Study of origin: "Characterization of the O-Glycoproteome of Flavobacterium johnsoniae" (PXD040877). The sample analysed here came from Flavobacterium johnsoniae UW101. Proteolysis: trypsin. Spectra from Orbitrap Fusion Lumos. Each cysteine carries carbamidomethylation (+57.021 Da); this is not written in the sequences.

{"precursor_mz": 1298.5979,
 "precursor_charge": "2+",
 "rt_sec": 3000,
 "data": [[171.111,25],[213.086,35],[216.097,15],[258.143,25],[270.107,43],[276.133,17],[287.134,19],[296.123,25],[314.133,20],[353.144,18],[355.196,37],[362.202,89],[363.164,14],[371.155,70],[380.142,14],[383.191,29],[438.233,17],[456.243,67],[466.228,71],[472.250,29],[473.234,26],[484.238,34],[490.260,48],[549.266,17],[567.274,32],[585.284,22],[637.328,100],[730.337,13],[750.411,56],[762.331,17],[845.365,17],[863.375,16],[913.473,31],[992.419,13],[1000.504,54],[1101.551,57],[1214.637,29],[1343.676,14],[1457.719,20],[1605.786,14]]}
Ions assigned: 362.20 [y3+ +SQK], 490.26 [y4+ +Q], 637.33 [y5+ +F], 750.41 [y6+ +L], 913.47 [y7+ +Y], 1000.50 [y8+ +S], 1101.55 [y9+ +T], 1214.64 [y10+ +L], 1343.68 [y11+ +E], 1457.72 [y12+ +N], 314.13 [b3+ +TPD], 371.16 [b4+ +G], 484.24 [b5+ +L], 585.28 [b6+ +T], 863.38 [b8+ +YD], 992.42 [b9+ +E], 258.14 [y2-NH3+], 472.25 [y4-H2O+], 473.23 [y4-NH3+], 296.12 [b3-H2O+], 353.14 [b4-H2O+], 466.23 [b5-H2O+], 567.27 [b6-H2O+], 730.34 [b7-H2O+], 845.37 [b8-H2O+], 171.11 [a2+], 456.24 [a5+], 213.09 [internal PD], 216.10 [internal QS], 270.11 [internal PDG], 276.13 [internal FQ], 363.16 [internal FQS], 380.14 [internal TYD], 383.19 [internal PDGL]
Suggested sequence: TPDGLTYDEFNELTSYLFQSQK
Conf.: 99%
Modifications: none; Elemental formula: C117H170N26O41; Precursor mass error: -7.9 ppm; Explained intensity: 91%; Bond coverage: 16 of 21; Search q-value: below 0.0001; Protein's organism: Flavobacterium johnsoniae; Stretches of unproven order: T1-D3, Y7-D8, S20-K22